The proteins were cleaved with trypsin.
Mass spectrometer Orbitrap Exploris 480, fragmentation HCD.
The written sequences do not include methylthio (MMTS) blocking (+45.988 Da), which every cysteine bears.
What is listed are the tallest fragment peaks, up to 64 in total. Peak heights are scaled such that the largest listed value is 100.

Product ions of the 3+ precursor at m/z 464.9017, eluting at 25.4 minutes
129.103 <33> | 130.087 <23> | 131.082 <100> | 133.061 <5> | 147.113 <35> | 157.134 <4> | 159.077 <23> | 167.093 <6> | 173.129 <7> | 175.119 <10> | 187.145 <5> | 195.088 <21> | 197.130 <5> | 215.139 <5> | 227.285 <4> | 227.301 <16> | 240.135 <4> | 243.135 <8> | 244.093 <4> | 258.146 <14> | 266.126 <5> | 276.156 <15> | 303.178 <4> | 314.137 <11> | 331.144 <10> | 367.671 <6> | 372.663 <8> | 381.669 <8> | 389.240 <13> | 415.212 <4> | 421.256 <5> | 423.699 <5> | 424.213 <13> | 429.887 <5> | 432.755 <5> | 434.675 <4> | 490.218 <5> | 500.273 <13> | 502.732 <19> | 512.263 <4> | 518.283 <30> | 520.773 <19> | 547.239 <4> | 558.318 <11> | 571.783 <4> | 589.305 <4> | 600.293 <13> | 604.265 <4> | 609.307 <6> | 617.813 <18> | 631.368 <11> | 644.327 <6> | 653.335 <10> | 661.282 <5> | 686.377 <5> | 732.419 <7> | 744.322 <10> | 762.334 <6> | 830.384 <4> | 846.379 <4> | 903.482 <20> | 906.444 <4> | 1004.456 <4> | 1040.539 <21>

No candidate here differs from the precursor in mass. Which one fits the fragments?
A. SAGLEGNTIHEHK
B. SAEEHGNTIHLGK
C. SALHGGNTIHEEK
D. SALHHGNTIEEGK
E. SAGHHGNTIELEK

Final answer: E, SAGHHGNTIELEK. Looking at matched b and y ions, we get 5 for A, 4 for B, 5 for C, 6 for D and 21 for E.

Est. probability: 99%
Matched peaks: [(129.103, "y1-H2O"), (130.087, "y1-NH3"), (131.082, "a2"), (147.113, "y1"), (159.077, "b2"), (167.093, "int. GH-CO"), (187.145, "int. TI-CO"), (195.088, "int. GH"), (197.130, "int. TI-H2O"), (215.139, "int. TI"), (243.135, "int. IE"), (258.146, "y2-H2O"), (266.126, "int. AGH"), (276.156, "y2"), (331.144, "b7 2+"), (372.663, "b8-H2O 2+"), (381.669, "b8 2+"), (389.240, "y3"), (490.218, "b5"), (500.273, "y4-H2O"), (502.732, "b10 2+"), (512.263, "y9-NH3 2+"), (518.283, "y4"), (520.773, "y9 2+"), (547.239, "b6"), (589.305, "y10 2+"), (609.307, "y11-NH3 2+"), (617.813, "y11 2+"), (631.368, "y5"), (644.327, "y12-H2O 2+"), (653.335, "y12 2+"), (661.282, "b7"), (732.419, "y6"), (744.322, "b8-H2O"), (762.334, "b8"), (903.482, "y8"), (1004.456, "b10"), (1040.539, "y9")]